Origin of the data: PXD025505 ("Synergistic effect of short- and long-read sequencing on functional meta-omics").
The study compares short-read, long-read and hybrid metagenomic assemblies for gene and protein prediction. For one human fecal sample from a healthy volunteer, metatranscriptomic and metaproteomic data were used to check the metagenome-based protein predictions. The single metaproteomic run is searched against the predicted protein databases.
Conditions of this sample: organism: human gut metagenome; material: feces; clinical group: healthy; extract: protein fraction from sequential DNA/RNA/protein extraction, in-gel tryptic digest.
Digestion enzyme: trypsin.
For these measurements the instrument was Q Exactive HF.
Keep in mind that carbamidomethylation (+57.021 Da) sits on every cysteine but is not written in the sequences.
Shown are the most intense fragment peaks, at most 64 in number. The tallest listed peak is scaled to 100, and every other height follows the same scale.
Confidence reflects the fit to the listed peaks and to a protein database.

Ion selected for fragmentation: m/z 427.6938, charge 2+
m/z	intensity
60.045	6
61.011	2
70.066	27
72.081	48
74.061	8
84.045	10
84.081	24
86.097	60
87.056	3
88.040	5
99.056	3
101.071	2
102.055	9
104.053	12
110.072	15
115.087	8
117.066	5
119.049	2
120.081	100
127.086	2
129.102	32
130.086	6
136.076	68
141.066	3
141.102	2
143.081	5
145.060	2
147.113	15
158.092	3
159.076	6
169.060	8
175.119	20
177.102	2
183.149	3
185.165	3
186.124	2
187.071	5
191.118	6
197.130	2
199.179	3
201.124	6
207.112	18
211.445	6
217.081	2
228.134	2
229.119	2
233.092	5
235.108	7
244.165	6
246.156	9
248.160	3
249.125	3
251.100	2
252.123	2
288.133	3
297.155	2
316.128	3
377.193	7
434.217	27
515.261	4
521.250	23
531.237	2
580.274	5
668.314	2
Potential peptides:
#1 EGFSGMAR [0.99]
Mods: none; Neutral mass: 853.373 Da; Residues whose order the peaks leave open: E1-G2
Peaks accounted for: 60.045 is immonium S | 84.045 is immonium E-H2O | 102.055 is a1 | 104.053 is immonium M | 120.081 is immonium F | 158.092 is y1-NH3 | 159.076 is a2 | 169.060 is b2-H2O | 175.119 is y1 | 187.071 is b2 | 246.156 is y2 | 252.123 is y5-H2O++ | 316.128 is b3-H2O | 377.193 is y3 | 434.217 is y4 | 521.250 is y5 | 668.314 is y6